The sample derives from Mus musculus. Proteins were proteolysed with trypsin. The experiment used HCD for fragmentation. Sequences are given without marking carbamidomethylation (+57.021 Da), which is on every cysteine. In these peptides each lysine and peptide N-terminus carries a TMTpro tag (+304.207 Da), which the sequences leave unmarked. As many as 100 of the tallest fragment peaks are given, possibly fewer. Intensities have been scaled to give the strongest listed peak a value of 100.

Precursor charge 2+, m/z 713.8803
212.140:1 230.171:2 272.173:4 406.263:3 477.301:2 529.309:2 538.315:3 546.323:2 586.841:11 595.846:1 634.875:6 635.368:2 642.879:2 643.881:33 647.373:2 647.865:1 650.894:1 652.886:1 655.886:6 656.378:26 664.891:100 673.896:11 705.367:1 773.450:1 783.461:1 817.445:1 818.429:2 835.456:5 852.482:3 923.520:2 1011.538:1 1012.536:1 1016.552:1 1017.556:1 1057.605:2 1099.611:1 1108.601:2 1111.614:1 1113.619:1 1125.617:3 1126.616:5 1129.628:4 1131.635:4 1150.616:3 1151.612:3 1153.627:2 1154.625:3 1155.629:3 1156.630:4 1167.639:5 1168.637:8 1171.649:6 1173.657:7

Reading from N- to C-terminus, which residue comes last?
That is arginine (R).

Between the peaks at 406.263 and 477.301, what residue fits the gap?
That is a gap of 71.038, so it matches alanine (A) (residue mass 71.037).

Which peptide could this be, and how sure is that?
TAS(ph)LNQRPR (prob. 99%)

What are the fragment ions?
y_2 = 272.173, b_1 = 406.263, b_2 = 477.301, b_7-98^2 = 529.309, b_3-98 = 546.323, prec-98^2 = 664.891, prec-17^2 = 705.367, b_5-98 = 773.450, y_6 = 783.461, y_7-98 = 852.482, y_8-98 = 923.520, b_7-98 = 1057.605

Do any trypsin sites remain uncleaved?
Zero.

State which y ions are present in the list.
y2 and y6.